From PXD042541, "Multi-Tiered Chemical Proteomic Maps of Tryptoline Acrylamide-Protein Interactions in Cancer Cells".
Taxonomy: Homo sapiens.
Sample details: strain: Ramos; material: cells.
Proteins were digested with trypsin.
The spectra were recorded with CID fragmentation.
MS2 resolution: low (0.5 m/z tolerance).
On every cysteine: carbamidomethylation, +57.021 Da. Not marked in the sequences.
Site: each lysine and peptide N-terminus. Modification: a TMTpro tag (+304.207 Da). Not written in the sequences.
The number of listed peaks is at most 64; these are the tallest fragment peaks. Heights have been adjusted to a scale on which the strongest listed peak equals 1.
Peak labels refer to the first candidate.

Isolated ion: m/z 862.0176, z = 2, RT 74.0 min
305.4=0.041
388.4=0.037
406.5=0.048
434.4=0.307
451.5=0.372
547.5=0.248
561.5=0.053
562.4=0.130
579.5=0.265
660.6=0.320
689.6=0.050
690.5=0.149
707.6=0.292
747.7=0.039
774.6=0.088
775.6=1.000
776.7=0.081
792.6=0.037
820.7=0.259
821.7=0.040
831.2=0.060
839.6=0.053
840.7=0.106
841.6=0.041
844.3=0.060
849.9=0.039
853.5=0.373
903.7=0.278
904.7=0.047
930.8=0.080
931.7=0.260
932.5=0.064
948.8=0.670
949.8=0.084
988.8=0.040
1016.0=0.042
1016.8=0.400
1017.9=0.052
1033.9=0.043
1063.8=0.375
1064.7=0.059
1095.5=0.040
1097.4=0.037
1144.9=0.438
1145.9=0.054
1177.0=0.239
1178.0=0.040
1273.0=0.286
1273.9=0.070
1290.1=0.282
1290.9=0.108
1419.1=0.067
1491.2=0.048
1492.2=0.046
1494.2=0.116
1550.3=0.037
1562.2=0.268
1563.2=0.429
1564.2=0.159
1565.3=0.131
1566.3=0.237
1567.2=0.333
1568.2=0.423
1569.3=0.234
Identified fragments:
775.6,b4
948.8,y5
1144.9,b7
1016.8,b6
1063.8,y6
451.5,y1
660.6,b3
434.4,b1
707.6,y3
1273.0,b8 or y8-NH3
1290.1,y8
903.7,b5
579.5,y2
931.7,y5-NH3
820.7,y4
547.5,b2
1177.0,y7
690.5,y3-NH3
562.4,y2-NH3
1290.9,y8+i
949.8,y5+i
776.7,b4+i
930.8,y5-H2O
1064.7,y6+i
1145.9,b7+i
561.5,y2-H2O
1017.9,b6+i
689.6,y3-H2O
406.5,a1
904.7,b5+i
1178.0,y7+i
821.7,y4+i
988.8,a6
747.7,a4
Match: ELLDQLQQK - almost certain
Mods: only the fixed ones
Formula: C64[13C]14H133N15[15N]4O23
Monoisotopic mass: 1722.0173 Da
Mass error: +2.0 ppm
Cleavages seen: 8 of 8
Protein match: Dimethyladenosine transferase 2, mitochondrial (TFB2M, Q9H5Q4)
Taxon: Homo sapiens
Neutral mass: 1722.021 Da
Order not shown by the fragments: none